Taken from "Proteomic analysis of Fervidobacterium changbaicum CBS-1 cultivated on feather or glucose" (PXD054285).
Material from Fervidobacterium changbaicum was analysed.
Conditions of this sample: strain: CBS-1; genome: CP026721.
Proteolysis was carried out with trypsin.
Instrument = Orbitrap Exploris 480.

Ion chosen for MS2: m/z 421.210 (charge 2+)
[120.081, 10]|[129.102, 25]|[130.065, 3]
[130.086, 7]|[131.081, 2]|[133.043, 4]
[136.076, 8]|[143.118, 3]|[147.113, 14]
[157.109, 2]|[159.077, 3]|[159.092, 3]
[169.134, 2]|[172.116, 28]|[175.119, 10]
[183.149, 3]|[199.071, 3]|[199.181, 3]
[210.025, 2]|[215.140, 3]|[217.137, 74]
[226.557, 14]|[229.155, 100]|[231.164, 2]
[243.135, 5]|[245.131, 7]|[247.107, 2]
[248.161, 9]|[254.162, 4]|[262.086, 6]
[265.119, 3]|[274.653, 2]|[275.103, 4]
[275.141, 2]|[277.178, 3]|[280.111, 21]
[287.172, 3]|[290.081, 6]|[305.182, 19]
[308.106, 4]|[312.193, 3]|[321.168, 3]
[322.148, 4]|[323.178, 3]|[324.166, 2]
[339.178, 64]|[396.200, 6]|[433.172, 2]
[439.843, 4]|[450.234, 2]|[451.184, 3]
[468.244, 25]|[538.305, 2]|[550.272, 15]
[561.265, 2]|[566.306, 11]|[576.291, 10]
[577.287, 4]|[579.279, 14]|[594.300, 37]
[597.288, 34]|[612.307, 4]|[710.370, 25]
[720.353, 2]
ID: MIEYGTK
Confidence in the match: 99%
Chemical formula: C37H60N8O12S
Calculated monoisotopic mass: 840.4051 Da
Intensity explained: 38%
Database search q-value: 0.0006
Protein match: CoA-binding protein (CBS1_09675, A0ABX5QU45)
Protein positions: 25-31
Measured neutral mass: 840.405 Da
Stretches of unproven order: none
Ions assigned: 147.113 y1 | 248.161 y2 | 305.182 y3 | 468.244 y4 | 597.288 y5 | 710.370 y6 | 245.131 b2 | 129.102 y1-H2O | 130.086 y1-NH3 | 287.172 y3-H2O | 450.234 y4-H2O | 579.279 y5-H2O | 217.137 a2 | 451.184 internal EYGT | 136.076 Y immonium